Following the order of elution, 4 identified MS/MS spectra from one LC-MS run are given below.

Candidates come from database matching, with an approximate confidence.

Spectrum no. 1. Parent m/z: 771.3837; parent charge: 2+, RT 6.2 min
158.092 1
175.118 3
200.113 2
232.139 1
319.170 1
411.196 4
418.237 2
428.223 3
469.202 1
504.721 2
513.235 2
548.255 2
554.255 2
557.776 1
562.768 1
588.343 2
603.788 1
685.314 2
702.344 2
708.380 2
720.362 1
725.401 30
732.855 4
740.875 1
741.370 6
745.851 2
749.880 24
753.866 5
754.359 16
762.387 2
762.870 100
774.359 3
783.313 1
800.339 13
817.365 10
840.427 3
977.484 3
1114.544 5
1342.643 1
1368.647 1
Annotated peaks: 175.118 [y1]; 232.139 [y2]; 319.170 [y3]; 418.237 [y4]; 588.343 [y6]; 725.401 [y7]; 840.427 [y8]; 977.484 [y9]; 1114.544 [y10]; 557.776 [y10^2]; 1342.643 [y12]; 200.113 [b1]; 428.223 [b3]; 702.344 [b5]; 817.365 [b6]; 513.235 [b8^2]; 562.768 [b9^2]; 158.092 [y1-NH3]; 708.380 [y7-NH3]; 411.196 [b3-NH3]; 548.255 [b4-NH3]; 685.314 [b5-NH3]; 800.339 [b6-NH3]; 469.202 [b7-NH3^2]; 504.721 [b8-NH3^2]; 554.255 [b9-NH3^2]; 603.788 [b10-NH3^2]; 762.870 [p-NH3^2]
Peptide call: [+43.0058]-RVEHHDHAVVSGR - almost certain
Modifications: carbamylation on the N-terminus
Molecular formula: C63H100N26O20
Cleavages seen: 11 of 12
Taxon: Homo sapiens

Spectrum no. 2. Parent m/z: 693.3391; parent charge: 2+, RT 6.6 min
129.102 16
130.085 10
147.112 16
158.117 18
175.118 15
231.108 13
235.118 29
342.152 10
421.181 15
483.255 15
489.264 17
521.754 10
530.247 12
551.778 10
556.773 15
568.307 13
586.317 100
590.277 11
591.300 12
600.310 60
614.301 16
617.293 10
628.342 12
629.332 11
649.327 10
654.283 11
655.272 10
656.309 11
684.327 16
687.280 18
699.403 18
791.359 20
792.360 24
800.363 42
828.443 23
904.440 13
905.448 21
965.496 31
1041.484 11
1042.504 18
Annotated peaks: 147.112 [y1]; 489.264 [y5]; 586.317 [y6]; 699.403 [y7]; 828.443 [y8]; 965.496 [y9]; 483.255 [y9^2]; 551.778 [y10^2]; 600.310 [y11^2]; 421.181 [b4]; 687.280 [b6]; 800.363 [b7]; 129.102 [y1-H2O]; 130.085 [y1-NH3]; 568.307 [y6-H2O]; 591.300 [y11-H2O^2]; 235.118 [internal PH]; 614.301 [internal PHHEL]
Peptide call: GEPHHELPPGSTK - almost certain
Modifications: none
Molecular formula: C60H92N18O20
Cleavages seen: 8 of 12
Taxon: Homo sapiens

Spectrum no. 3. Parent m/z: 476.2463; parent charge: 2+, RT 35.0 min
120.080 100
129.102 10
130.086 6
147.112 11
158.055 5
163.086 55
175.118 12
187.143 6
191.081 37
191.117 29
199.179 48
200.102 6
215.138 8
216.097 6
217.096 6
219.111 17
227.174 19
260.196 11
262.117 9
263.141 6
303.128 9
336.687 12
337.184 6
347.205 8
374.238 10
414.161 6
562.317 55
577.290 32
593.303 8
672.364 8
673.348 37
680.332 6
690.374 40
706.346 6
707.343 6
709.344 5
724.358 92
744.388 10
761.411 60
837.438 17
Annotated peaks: 147.112 [y1]; 260.196 [y2]; 374.238 [y3]; 562.317 [y5]; 690.374 [y6]; 761.411 [y7]; 191.081 [b1]; 262.117 [b2]; 129.102 [y1-H2O]; 130.086 [y1-NH3]; 672.364 [y6-H2O]; 673.348 [y6-NH3]; 336.687 [y6-H2O^2]; 744.388 [y7-NH3]; 163.086 [a1]; 200.102 [internal AQ]; 216.097 [internal QS]; 303.128 [internal STN]; 120.080 [immonium F]
Peptide call: [+43.0058]-FAQSTNLK - almost certain
Modifications: carbamylation on the N-terminus
Molecular formula: C41H66N12O14
Cleavages seen: 6 of 7

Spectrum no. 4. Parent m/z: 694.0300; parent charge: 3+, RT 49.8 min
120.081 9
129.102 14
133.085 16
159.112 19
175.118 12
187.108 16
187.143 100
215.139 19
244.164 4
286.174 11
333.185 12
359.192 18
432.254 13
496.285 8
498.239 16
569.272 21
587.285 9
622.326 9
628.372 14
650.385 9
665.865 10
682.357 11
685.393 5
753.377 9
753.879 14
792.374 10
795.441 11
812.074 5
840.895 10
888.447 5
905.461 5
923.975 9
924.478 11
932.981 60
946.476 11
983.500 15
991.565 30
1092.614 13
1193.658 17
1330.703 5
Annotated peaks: 175.118 [y1]; 498.239 [y4]; 569.272 [y5]; 682.357 [y6]; 795.441 [y7]; 991.565 [y9]; 496.285 [y9^2]; 1092.614 [y10]; 1193.658 [y11]; 1330.703 [y12]; 665.865 [y12^2]; 932.981 [y17^2]; 622.326 [y17^3]; 215.139 [b2]; 923.975 [y17-H2O^2]; 924.478 [y17-NH3^2]; 187.143 [a2]; 120.081 [immonium F]
Peptide call: TITGFQTHTTPVLLAHGER as its M+1 isotope - highly likely
Modifications: none
Molecular formula: C92H147N27O28
Cleavages seen: 10 of 18
Taxon: Homo sapiens

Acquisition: Sample: Homo sapiens. Sample details: run type: fraction series; strain: HEK293; material: cells; dose: 1 mg peptide; fraction: 04. Enzymatic digestion was performed using trypsin. The technique used to fragment the peptides was HCD.